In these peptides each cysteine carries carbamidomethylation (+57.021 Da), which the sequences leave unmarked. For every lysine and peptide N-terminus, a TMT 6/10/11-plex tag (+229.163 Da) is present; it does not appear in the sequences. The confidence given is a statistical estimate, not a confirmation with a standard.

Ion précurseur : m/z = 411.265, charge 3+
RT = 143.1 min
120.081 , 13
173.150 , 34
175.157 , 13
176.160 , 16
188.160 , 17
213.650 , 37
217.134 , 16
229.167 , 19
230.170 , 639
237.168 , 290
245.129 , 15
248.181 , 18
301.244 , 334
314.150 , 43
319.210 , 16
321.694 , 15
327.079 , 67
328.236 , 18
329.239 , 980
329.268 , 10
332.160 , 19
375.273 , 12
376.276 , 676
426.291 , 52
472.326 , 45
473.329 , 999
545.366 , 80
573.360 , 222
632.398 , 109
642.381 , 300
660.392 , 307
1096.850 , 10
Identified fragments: 376.276 y1 | 473.329 y2 | 237.168 y2^2 | 329.239 b1 | 426.291 b2 | 573.360 b3 | 660.392 b4 | 642.381 b4-18 | 301.244 a1 | 545.366 a3 | 632.398 a4 | 217.134 internal PF-28 | 245.129 internal PF | 314.150 internal PFS-18 | 332.160 internal PFS | 120.081 F immonium | 230.170 whole tag
Hits: {"VPFSVPK": "99%"}
Mods: only the fixed ones | Molecular formula: C54[13C]8H100N10[15N]2O13 | Monoisotopic mass: 1230.7742 Da | Explained intensity: 94% | Cleavages seen: 6 of 6 | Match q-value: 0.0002 | From protein: Interferon-induced 35 kDa protein (IFI35, P80217) | Residues: 41-47 | Organism: Homo sapiens | Measured neutral mass: 1230.773 Da

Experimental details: The biological source of the sample is Homo sapiens. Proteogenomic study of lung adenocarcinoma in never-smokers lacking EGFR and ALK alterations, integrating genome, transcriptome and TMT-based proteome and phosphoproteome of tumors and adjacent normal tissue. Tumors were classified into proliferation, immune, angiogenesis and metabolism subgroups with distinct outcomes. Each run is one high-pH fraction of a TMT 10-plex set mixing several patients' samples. Recorded for this sample: material: lung tissue; clinical group: never-smoker lung adenocarcinoma without EGFR or ALK alteration; extract: tryptic peptides, high-pH reversed-phase fraction, global proteome; fraction: 4. Protein cleavage by trypsin. Instrument: Q Exactive; fragmentation: HCD.